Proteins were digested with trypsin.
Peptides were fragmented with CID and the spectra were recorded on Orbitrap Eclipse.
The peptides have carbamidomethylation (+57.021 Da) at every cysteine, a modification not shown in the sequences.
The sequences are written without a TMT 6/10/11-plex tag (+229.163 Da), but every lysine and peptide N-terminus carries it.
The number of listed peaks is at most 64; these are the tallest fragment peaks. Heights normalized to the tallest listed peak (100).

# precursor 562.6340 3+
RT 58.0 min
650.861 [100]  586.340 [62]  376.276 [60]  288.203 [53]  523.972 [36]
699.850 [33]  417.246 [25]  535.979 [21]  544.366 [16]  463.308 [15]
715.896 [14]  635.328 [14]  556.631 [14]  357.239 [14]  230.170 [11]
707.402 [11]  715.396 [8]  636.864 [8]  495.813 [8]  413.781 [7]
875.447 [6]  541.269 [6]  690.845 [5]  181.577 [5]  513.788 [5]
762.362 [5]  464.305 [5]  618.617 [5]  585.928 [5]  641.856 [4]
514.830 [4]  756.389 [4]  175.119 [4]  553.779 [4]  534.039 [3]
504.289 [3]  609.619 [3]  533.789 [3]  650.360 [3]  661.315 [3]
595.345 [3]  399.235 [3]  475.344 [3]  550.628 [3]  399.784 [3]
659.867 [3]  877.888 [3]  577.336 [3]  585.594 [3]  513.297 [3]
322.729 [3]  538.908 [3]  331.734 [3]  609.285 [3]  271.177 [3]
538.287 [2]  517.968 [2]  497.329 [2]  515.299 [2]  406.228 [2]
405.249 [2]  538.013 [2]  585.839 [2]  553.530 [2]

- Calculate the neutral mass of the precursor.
  1684.880 Da = 3 × (m/z − 1.00728).

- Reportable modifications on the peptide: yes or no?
  Yes, it has phosphorylation on S3.

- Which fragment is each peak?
  650.861 b8-H3PO4++, 586.340 b7-H3PO4++, 288.203 y2, 699.850 b8++, 417.246 y3, 635.328 b7++, 556.631 prec-H2O+++, 357.239 b3-H3PO4++, 230.170 tag ion, 707.402 b9-H3PO4++, 413.781 b4-H3PO4++, 875.447 y7, 690.845 b8-H2O++, 762.362 y6, 464.305 b5-H3PO4++, 756.389 b9++, 175.119 y1, 504.289 b5-H2O++, 661.315 y5, 399.235 y3-H2O, 513.297 b5++, 322.729 b2++, 271.177 y2-NH3, 406.228 b3++

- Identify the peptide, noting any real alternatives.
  {"KGS(+79.97)ITEDELR": 0.99}